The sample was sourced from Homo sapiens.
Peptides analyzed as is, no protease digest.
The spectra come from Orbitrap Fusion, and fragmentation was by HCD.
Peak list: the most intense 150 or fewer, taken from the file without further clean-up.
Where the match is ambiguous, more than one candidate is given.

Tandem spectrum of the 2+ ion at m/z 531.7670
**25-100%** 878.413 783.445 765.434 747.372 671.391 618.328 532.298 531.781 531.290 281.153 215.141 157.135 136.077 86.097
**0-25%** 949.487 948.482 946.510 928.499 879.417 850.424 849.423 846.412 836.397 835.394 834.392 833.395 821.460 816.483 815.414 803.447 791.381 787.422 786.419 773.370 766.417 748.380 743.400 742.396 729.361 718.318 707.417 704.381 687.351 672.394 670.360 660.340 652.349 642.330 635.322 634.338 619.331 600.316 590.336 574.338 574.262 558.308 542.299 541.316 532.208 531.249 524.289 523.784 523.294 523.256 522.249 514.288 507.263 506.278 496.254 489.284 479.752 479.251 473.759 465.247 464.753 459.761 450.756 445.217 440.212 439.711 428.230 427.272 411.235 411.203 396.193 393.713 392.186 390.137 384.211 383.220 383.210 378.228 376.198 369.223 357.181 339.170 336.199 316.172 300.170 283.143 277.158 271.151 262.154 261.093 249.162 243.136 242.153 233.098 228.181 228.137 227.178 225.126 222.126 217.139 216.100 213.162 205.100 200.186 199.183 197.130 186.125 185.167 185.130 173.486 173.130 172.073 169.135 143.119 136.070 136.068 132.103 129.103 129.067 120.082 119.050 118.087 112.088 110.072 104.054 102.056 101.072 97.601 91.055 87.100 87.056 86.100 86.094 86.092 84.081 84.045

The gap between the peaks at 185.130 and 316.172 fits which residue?
The two peaks differ by 131.042; this matches methionine (M), residue mass 131.040.

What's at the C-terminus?
S (serine).

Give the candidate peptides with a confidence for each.
  ALMEELNRS [0.99]

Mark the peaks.
86.10	Imm-L/I
878.41	y7+
747.37	y6+
157.14	a2+
618.33	y5+
185.13	b2+
104.05	Imm-M
489.28	y4+
479.25	b8++
439.71	y7++
879.42	y7+ M+1
376.20	y3+
84.05	Imm-E-H2O
748.38	y6+ M+1
479.75	b8++ M+1
102.06	Imm-E
87.10	Imm-L/I M+1
687.35	b6+
339.17	ELN-H2O internal
440.21	y7++ M+1
390.14	MEE internal
87.06	Imm-N
619.33	y5+ M+1
729.36	y6-H2O+
574.26	b5+
316.17	b3+
262.15	y2+
445.22	b4+
600.32	y5-H2O+
523.26	p-NH3++
496.25	y8++
357.18	ELN internal
112.09	Imm-R-NH3
Probable co-eluting peptide: YLDPAQRSL/2 at m/z 531.78, with y1+ 132.10, b2+ 277.16, b3+ 392.19, y5+ 574.34, y6+ 671.39, y7+ 786.42